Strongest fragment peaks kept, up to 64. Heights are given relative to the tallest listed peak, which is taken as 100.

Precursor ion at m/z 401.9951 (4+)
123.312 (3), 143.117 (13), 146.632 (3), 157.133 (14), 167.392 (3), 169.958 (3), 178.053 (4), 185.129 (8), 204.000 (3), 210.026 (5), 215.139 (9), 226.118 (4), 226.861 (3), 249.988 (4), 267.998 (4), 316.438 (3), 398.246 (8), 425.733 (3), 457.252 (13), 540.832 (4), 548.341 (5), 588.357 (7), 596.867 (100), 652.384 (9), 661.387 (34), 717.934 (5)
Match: VALEPQLRKLPQGR (good)
Theoretical neutral mass: 1603.9522 Da
Neutral mass: 1603.951 Da
Interpreted peaks:
| m/z | ion |
|---|---|
| 596.867 | y10 2+ |
| 661.387 | y11 2+ |
| 157.133 | internal AL-CO |
| 143.117 | a2 |
| 457.252 | y4 |
| 652.384 | y11-H2O 2+ |
| 398.246 | y10 3+ |
| 185.129 | internal AL |
| 588.357 | y10-NH3 2+ |
| 717.934 | y12 2+ |
| 548.341 | y9 2+ |
| 226.118 | internal PQ |

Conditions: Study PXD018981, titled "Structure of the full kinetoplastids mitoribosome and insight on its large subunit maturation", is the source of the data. The study's record names Leishmania tarentolae and Trypanosoma cruzi cruzi. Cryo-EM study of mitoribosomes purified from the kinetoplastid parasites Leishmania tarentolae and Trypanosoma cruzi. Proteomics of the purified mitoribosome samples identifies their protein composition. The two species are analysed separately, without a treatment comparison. Proteolysis was carried out with trypsin. Acquisition instrument: Q Exactive.